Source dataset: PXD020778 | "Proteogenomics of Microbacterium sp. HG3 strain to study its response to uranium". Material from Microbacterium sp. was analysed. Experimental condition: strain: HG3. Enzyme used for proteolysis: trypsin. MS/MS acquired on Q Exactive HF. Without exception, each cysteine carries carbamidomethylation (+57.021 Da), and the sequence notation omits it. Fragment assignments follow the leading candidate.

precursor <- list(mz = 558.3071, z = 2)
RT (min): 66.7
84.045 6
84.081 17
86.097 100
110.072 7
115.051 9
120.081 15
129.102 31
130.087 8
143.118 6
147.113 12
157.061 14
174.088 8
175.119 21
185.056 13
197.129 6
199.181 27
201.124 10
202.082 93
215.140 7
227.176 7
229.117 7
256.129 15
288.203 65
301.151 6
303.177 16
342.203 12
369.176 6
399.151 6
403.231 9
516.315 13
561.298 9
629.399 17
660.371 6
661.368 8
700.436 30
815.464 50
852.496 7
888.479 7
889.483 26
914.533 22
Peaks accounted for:
175.119: y1
288.203: y2
403.231: y3
516.315: y4
629.399: y5
700.436: y6
815.464: y7
914.533: y8
202.082: b2
301.151: b3
185.056: b2-NH3
399.151: b4-NH3
174.088: a2
199.181: int(LI-CO)
201.124: int(ID-CO)
227.176: int(LI)
229.117: int(ID)
342.203: int(LID)
86.097: immonium L/I
Candidate sequences:
- SNVDALIDLR: very strong, 99%
Elemental formula: C47H82N14O17; Monoisotopic mass: 1114.5982 Da; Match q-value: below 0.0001; Measured neutral mass: 1114.600 Da; Residues the ladder does not order: S1-N2